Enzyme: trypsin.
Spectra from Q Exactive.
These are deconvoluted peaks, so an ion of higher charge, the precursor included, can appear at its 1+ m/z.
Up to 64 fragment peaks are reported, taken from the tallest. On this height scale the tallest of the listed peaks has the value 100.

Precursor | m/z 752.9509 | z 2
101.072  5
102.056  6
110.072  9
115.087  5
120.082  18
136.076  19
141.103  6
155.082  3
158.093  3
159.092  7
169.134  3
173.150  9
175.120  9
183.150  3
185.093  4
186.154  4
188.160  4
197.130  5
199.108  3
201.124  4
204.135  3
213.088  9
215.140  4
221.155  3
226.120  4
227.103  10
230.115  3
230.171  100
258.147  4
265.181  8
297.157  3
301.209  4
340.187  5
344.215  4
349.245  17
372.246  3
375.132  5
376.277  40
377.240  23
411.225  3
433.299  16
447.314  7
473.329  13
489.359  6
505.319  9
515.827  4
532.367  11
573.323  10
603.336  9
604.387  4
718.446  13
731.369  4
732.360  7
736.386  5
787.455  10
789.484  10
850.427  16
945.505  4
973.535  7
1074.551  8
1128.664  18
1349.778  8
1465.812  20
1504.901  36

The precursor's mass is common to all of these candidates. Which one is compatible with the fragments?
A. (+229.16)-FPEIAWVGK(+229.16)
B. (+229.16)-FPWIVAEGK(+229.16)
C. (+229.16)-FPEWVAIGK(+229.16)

A ((+229.16)-FPEIAWVGK(+229.16)). Ion types: b and y; matched: 10 for A, 4 for B and 5 for C.

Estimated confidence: 99%
Fragment ions:
m/z 102.056: imm(E)
m/z 120.082: imm(F)
m/z 159.092: imm(W)
m/z 230.171: whole tag
m/z 340.187: internal-PEI
m/z 349.245: a1
m/z 376.277: y1
m/z 377.240: b1
m/z 411.225: internal-PEIA
m/z 433.299: y2
m/z 532.367: y3
m/z 603.336: b3
m/z 718.446: y4
m/z 787.455: b5
m/z 789.484: y5
m/z 973.535: b6
m/z 1128.664: y8
m/z 1504.901: precursor